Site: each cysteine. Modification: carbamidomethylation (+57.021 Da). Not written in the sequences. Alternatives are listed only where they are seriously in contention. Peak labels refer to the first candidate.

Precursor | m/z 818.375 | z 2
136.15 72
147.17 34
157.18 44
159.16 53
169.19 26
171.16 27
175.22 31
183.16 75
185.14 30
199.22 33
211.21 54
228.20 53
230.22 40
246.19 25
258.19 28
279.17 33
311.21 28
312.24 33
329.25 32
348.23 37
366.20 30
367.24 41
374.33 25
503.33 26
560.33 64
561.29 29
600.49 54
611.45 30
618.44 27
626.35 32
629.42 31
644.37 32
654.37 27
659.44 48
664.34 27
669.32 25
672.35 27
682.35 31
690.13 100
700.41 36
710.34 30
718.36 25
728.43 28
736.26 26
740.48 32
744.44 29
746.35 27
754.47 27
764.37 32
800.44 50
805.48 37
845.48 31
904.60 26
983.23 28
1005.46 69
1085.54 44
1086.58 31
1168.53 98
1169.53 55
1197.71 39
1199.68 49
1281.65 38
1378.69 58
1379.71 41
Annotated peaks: 147.17 = y1 | 367.24 = y3 | 629.42 = y5 | 744.44 = y6 | 845.48 = y7 | 1005.46 = y8 | 503.33 = y8++ | 1168.53 = y9 | 1281.65 = y10 | 1378.69 = y11 | 690.13 = y11++ | 740.48 = y12++ | 157.18 = b2 | 258.19 = b3 | 611.45 = y5-H2O | 230.22 = a3 | 136.15 = Y immonium | 1169.53 = y9 isotope | 1379.71 = y11 isotope
Call: GVTPLYCTDFDGYK, 99%
Mods: only the fixed ones | Elemental formula: C74H106N16O24S | Calculated mass: 1634.7287 Da | Explained intensity: 36% | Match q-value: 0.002 | Protein: Uncharacterized protein (Tb10.70.1460, Q38B50) | Protein's organism: Trypanosoma brucei

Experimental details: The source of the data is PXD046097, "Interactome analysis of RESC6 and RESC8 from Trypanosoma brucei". Sample organism: Trypanosoma brucei. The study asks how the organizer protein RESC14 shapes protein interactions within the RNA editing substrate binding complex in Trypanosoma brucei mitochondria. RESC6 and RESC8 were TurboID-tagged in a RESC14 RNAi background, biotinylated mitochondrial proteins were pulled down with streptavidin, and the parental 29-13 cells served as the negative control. Experimental condition: strain: procyclic form 29-13; material: mitochondrial extract; extract: streptavidin pulldown of biotinylated proteins; genotype: RESC6-TurboID, RESC14 RNAi. Protease: trypsin. Note that the data were acquired on Orbitrap Fusion Lumos with HCD fragmentation. Fragment m/z values are accurate only to about 0.5.